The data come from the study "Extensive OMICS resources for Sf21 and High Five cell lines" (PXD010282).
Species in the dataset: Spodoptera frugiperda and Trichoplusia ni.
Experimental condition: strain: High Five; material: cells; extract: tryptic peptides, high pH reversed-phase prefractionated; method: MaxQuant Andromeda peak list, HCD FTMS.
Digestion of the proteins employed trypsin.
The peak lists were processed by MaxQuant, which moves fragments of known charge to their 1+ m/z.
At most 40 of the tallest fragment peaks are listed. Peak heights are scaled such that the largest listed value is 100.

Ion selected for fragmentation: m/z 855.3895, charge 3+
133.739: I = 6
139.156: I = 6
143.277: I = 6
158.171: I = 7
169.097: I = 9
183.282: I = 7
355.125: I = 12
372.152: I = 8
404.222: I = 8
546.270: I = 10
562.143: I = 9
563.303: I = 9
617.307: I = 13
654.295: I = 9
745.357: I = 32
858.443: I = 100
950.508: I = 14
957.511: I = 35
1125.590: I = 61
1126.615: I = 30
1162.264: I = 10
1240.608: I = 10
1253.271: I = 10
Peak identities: 858.44 y7, 1125.59 y10, 957.51 y8, 745.36 y6, 617.31 y5, 1240.61 y11, 546.27 y4, 563.30 y10^2, 169.10 int PA, 372.15 int QQD
Putative peptide: M[Oxidation]SSSVQQDTSEQDPAVIQANEQR (prob. 0.90)
Mods: oxidation on M1 | Monoisotopic mass: 2563.1456 Da | Share of listed intensity explained: 68% | Cleavages seen: 7 of 22 | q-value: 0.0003 | Order taken from the database: M1-Q12, P14-A15, N20-R23